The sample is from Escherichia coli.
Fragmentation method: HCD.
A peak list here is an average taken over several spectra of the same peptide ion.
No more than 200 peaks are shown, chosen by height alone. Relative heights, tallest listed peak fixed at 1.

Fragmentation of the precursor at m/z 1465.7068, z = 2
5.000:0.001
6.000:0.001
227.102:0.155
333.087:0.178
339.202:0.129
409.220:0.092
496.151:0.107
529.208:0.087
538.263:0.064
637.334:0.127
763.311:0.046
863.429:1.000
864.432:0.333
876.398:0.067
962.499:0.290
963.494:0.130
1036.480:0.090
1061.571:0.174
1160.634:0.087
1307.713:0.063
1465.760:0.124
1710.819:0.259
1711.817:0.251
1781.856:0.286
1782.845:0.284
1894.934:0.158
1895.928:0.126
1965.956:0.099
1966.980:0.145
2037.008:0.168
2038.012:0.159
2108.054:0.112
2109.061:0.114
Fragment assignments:
409.220,y(3) +FSR
538.263,y(4) +E
637.334,y(5) +V
863.429,y(7) +PE
962.499,y(8) +V
1061.571,y(9) +V
1160.634,y(10) +V
1307.713,y(11) +F
1710.819,y(15)
1781.856,y(16) +A
1894.934,y(17) +I
2037.008,y(19) +AA
2108.054,y(20) +A
496.151,b(4)
1036.480,b(10)
876.398,b(8)-H2O
227.102,int. PE
333.087,int. C[+57.0215]GD
864.432,y(7) isotope
963.494,y(8) isotope
1711.817,y(15) isotope
1782.845,y(16) isotope
1895.928,y(17) isotope
2038.012,y(19) isotope
2109.061,y(20) isotope
Best hit: YC[+57.0215]GDLTLAAAIAGGC[+57.0215]EFVVVPEVEFSR
Match confidence: firm
Elemental formula: C130H200N32O41S2 | Calculated mass: 2929.3990 Da | Intensity explained: 89% | From protein: ATP-dependent 6-phosphofructokinase isozyme 1 (pfkA, P0A796) | Taxon: Escherichia coli | Stretches of unproven order: Y1-D4, L5-L7, G13-E16, P21-E22, F25-R27